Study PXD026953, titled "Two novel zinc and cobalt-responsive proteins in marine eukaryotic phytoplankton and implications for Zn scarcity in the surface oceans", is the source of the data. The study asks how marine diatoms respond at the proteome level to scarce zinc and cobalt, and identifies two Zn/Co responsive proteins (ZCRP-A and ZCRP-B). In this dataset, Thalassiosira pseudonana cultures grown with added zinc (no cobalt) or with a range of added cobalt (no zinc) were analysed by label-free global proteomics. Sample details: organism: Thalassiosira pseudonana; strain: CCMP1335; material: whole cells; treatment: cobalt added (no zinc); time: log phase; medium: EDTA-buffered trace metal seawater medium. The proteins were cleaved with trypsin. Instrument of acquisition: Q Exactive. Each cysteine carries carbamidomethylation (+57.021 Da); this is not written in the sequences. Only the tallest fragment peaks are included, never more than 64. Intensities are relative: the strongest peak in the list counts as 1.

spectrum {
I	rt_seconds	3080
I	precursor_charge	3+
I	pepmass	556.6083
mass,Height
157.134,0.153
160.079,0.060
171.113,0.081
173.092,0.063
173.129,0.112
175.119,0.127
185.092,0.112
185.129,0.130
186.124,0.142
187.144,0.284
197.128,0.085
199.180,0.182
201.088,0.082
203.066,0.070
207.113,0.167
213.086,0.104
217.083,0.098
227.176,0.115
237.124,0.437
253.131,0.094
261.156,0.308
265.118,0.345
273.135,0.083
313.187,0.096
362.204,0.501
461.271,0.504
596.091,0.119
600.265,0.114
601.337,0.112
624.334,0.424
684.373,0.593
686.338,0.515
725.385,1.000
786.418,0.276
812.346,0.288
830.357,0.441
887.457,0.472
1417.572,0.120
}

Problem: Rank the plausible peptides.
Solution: GKDPSDETITYVTNK (0.99)

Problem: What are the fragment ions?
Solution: 173.092 is y3-17^2+ | 185.092 is PS internal | 186.124 is b2 | 203.066 is SD internal | 213.086 is DP internal | 237.124 is TY-28 internal | 261.156 is y2 | 265.118 is TY internal | 362.204 is y3 | 461.271 is y4 | 600.265 is b6 | 624.334 is y5 | 725.385 is y6 | 812.346 is b8-18 | 830.357 is b8

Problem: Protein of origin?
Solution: Limiting CO2-inducible protein B/C beta carbonyic anhydrase domain-containing protein (THAPSDRAFT_1093, B8BPY6, Thalassiosira pseudonana), residues 261 to 275.